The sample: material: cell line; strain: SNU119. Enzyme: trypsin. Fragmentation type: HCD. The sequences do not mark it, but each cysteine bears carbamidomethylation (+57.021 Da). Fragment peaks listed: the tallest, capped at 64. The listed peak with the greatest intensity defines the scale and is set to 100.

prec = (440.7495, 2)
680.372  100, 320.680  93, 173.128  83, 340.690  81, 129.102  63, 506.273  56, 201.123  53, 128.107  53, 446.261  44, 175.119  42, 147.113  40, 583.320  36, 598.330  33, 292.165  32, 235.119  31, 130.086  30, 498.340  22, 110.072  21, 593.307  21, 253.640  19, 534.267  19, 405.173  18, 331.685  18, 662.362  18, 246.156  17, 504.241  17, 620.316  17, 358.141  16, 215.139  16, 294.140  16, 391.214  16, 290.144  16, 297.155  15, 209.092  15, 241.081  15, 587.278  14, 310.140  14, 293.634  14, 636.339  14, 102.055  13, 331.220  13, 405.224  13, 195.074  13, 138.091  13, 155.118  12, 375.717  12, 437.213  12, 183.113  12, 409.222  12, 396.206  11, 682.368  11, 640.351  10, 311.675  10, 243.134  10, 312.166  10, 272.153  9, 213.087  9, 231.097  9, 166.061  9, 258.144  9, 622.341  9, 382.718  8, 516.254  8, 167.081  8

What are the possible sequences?
VTPHGLEK
Confidence: 99%

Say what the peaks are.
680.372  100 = y(6), 320.680  93 = ?, 173.128  83 = a(2), 340.690  81 = y(6)(2+), 129.102  63 = y(1)-18, 506.273  56 = ?, 201.123  53 = b(2), 128.107  53 = ?, 446.261  44 = y(4), 175.119  42 = ?, 147.113  40 = y(1), 583.320  36 = y(5), 598.330  33 = ?, 292.165  32 = y(5)(2+), 235.119  31 = ?, 130.086  30 = y(1)-17, 498.340  22 = ?, 110.072  21 = immonium H, 593.307  21 = ?, 253.640  19 = ?, 534.267  19 = internal PHGLE, 405.173  18 = ?, 331.685  18 = y(6)-18(2+), 662.362  18 = y(6)-18, 246.156  17 = ?, 504.241  17 = ?, 620.316  17 = ?, 358.141  16 = ?, 215.139  16 = ?, 294.140  16 = ?, 391.214  16 = y(7)(2+), 290.144  16 = ?, 297.155  15 = ?, 209.092  15 = ?, 241.081  15 = ?, 587.278  14 = ?, 310.140  14 = ?, 293.634  14 = ?, 636.339  14 = ?, 102.055  13 = immonium E, 331.220  13 = ?, 405.224  13 = internal PHGL, 195.074  13 = ?, 138.091  13 = ?, 155.118  12 = ?, 375.717  12 = ?, 437.213  12 = internal HGLE, 183.113  12 = b(2)-18, 409.222  12 = ?, 396.206  11 = ?, 682.368  11 = ?, 640.351  10 = ?, 311.675  10 = ?, 243.134  10 = ?, 312.166  10 = ?, 272.153  9 = ?, 213.087  9 = ?, 231.097  9 = ?, 166.061  9 = ?, 258.144  9 = y(2)-18, 622.341  9 = ?, 382.718  8 = ?, 516.254  8 = ?, 167.081  8 = ?

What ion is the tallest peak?
The ion y(6) gives the peak at m/z 680.372; it corresponds to the last 6 residues (PHGLEK), charge 1+.

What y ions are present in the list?
y1, y4, y5, y6 and y7.

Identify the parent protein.
Partitioning defective 6 homolog beta (PARD6B, Q9BYG5), residues 181 to 188 (shared; other genes: 1).

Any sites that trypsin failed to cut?
Missed sites: 0.